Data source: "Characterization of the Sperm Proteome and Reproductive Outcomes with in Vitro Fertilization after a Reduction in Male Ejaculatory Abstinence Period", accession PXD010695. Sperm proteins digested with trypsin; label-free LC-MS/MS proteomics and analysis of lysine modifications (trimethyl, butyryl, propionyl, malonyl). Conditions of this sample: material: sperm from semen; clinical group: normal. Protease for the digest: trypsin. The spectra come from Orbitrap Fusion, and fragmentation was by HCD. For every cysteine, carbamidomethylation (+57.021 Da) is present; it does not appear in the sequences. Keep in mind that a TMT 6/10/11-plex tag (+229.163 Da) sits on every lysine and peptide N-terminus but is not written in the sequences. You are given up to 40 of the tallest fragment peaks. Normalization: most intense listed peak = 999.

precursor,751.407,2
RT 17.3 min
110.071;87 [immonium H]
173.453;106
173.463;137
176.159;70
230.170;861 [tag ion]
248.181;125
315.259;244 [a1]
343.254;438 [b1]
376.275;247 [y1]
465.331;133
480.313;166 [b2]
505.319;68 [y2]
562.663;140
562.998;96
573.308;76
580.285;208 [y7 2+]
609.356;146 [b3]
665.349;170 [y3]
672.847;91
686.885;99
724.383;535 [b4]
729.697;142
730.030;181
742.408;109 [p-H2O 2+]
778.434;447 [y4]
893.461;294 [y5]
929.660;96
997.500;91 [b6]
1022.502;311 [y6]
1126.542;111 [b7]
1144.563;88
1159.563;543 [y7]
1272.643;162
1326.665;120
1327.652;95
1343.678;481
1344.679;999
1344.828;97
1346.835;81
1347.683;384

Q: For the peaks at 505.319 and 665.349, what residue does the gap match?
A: Measured gap 160.030 versus residue mass 160.031: a match to cysteine (C) with carbamidomethylation.

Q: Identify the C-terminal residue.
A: That is lysine (K).

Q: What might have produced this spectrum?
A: LHEDLCEK
Estimated confidence: very high, 99%

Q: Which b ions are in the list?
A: b1, b2, b3, b4, b6 and b7.

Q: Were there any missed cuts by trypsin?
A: No site was missed.

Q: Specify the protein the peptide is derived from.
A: Leucine-rich repeat-containing protein 47 (LRRC47, Q8N1G4), residues 362 to 369.

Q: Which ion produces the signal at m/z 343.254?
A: m/z: 343.254 | Ion: b1 | Description: the first residue (L), charge 1+